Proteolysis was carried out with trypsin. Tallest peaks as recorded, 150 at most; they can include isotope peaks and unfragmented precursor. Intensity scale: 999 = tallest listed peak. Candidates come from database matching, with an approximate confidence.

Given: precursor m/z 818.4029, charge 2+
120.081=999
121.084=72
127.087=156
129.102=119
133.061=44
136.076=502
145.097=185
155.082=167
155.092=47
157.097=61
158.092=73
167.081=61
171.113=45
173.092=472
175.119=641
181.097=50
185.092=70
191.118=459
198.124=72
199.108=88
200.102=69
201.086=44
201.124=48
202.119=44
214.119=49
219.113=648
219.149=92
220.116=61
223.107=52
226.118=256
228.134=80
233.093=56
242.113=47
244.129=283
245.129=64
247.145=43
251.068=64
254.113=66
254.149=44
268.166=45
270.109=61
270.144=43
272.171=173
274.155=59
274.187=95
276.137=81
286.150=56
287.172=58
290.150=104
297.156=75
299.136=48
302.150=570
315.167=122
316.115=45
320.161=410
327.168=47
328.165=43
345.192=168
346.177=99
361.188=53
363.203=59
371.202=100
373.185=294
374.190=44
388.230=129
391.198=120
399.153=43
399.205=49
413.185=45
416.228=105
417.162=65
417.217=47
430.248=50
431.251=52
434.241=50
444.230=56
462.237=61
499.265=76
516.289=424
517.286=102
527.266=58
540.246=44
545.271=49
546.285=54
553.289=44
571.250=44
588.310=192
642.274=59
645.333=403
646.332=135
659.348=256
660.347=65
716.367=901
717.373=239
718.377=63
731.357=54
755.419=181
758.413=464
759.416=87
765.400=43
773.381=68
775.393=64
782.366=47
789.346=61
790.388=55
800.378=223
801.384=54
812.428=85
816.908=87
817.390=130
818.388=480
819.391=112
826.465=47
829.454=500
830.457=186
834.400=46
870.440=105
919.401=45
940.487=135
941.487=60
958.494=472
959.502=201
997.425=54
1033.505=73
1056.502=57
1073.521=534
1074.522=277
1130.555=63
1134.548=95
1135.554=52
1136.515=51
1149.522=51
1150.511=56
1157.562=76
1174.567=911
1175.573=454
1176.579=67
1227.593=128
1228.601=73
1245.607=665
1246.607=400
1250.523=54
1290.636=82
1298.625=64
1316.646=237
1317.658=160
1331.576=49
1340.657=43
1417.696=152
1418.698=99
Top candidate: FATAATDEALEQNVR
Estimated confidence: high, 99%
Alternative assignments: none in contention
Chemical formula: C69H110N20O26
Theoretical neutral mass: 1634.7900 Da
Mass error: +0.8 ppm
Explained intensity: 63%
Bonds covered: 13 of 14
Protein match: Uncharacterized protein (PTSG_12987, F2UPD9)
Location: 20-34
Neutral mass: 1634.791 Da
Order not shown by the fragments: F1-A2
Assigned peaks:
* 120.081 = Imm-F
* 1174.567 = y10
* 1245.607 = y11
* 219.113 = b2
* 175.119 = y1
* 302.150 = b3-H2O
* 1073.521 = y9
* 829.454 = y7
* 173.092 = int. AT
* 958.494 = y8
* 758.413 = y6
* 191.118 = a2
* 1175.573 = y10 isotope
* 516.289 = y4
* 320.161 = b3
* 645.333 = y5
* 1246.607 = y11 isotope
* 373.185 = b4-H2O
* 244.129 = int. ATA
* 1074.522 = y9 isotope
* 226.118 = int. ATA-H2O
* 1316.646 = y12
* 959.502 = y8 isotope
* 830.457 = y7 isotope
* 145.097 = int. AT-CO
* 155.082 = int. AT-H2O
* 1317.658 = y12 isotope
* 1417.696 = y13
* 940.487 = y8-H2O
* 646.332 = y5 isotope
* 388.230 = y3
* 1227.593 = y11-H2O
* 315.167 = int. ATAA
* 391.198 = b4
* 371.202 = y3-NH3
* 1418.698 = y13 isotope
* 274.187 = y2
* 759.416 = y6 isotope
* 812.428 = y7-NH3
* 499.265 = y4-NH3
* 158.092 = y1-NH3
* 1228.601 = y11-H2O isotope
* 121.084 = Imm-F isotope
* 1176.579 = y10 2nd isotope
* 417.162 = int. ATDE
* 1298.625 = y12-H2O
* 220.116 = b2 isotope
* 462.237 = b5
* 789.346 = b8-H2O
* 941.487 = y8-H2O isotope
* 363.203 = a4
* 1056.502 = y9-NH3
* 434.241 = a5
* 214.119 = int. NV
* 545.271 = b6-H2O
* 316.115 = int. DEA
* 374.190 = b4-H2O isotope
* 201.086 = int. EA